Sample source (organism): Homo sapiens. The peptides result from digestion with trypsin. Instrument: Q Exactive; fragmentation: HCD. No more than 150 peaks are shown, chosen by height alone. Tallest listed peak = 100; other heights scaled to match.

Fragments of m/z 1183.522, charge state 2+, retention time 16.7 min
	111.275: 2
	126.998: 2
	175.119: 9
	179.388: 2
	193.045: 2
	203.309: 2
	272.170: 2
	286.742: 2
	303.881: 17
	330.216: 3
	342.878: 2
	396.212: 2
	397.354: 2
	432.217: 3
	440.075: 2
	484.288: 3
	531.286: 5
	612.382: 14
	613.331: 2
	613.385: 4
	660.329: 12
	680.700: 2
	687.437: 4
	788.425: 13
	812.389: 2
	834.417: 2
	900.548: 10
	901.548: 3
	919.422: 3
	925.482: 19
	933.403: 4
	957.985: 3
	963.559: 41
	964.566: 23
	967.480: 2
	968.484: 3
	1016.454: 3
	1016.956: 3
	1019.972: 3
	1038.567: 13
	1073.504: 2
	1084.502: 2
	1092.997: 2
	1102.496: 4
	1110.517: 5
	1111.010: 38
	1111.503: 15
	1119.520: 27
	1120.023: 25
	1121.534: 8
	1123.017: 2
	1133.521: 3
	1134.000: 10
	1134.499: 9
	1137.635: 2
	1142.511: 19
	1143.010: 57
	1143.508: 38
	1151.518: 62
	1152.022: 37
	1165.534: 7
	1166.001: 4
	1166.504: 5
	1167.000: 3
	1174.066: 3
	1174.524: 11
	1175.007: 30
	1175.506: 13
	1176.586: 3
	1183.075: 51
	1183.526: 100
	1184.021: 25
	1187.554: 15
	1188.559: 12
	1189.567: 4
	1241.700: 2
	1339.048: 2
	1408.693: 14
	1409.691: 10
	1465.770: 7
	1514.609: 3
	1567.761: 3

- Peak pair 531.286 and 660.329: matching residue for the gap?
  The difference is 129.043, which corresponds to glutamate (E), residue mass 129.043.

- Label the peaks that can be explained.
  175.119 is y1, 432.217 is y3, 531.286 is y4, 660.329 is y5, 788.425 is y6, 925.482 is y7, 1038.567 is y8, 1137.635 is y9, 933.403 is y14^2+, 1514.609 is b13-CH4SO, 1151.518 is precursor-CH4SO^2+, 1174.524 is precursor-H2O^2+, 1175.007 is precursor-NH3^2+, 1183.526 is precursor^2+, 1152.022 is precursor-CH4SO^2+ isotope, 1175.506 is precursor-NH3^2+ isotope, 1184.021 is precursor^2+ isotope

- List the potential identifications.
  QAATEC(cam)M(ox)C(cam)NM(ox)VLHKEVQER (99%)